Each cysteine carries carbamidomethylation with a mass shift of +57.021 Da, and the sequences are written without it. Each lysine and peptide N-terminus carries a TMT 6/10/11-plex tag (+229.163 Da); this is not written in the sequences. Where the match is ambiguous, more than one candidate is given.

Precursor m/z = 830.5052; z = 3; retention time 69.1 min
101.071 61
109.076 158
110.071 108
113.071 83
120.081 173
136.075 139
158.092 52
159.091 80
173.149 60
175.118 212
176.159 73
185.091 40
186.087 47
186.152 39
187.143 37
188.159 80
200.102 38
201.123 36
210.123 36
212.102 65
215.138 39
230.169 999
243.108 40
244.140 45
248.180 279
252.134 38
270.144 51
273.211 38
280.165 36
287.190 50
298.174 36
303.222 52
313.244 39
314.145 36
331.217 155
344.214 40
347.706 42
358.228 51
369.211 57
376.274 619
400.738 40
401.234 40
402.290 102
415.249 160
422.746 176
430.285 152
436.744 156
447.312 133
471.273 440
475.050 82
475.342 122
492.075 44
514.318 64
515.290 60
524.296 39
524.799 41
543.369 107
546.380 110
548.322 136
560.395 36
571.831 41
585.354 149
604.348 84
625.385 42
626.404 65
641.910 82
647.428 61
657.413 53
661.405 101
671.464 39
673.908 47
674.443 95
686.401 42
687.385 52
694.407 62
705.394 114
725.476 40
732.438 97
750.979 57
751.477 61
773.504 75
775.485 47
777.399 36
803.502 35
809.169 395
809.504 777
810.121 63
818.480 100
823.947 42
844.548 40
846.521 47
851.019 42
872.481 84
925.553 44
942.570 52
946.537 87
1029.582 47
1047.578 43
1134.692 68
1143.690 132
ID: TVLM[+15.9949]VAEKPSLAQSIAK - 0.99
Molecular formula: C103[13C]12H200N23[15N]3O31S; Monoisotopic mass: 2488.4907 Da; Precursor error: +1.2 ppm; Explained intensity: 43%; Organism: Mus musculus; Precursor neutral mass: 2488.494 Da; Order taken from the database: M4-V5, A6-E7, P9-L11
Fragment ions:
y1: 376.27
y2: 447.31
y3: 560.40
y4: 647.43
y5: 775.49
y6: 846.52
y9: 1143.69
y10++: 750.98
y12++: 851.02
b1: 331.22
b2: 430.29
b3: 543.37
b8++: 673.91
y6-NH3++: 415.25
y7-NH3: 942.57
b4-CH4SO: 626.40
b5-CH4SO: 725.48
b7-CH4SO: 925.55
a1: 303.22
a2: 402.29
precursor-CH4SO+++: 809.17
Imm-Q: 101.07
whole tag: 230.17
y10++ isotope: 751.48
precursor-CH4SO+++ isotope: 809.50

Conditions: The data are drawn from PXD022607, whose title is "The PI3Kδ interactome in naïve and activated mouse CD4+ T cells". The sample material stems from Mus musculus. Proteins were subjected to digestion with trypsin. Tandem mass spectra were obtained on Q Exactive Plus by means of HCD fragmentation.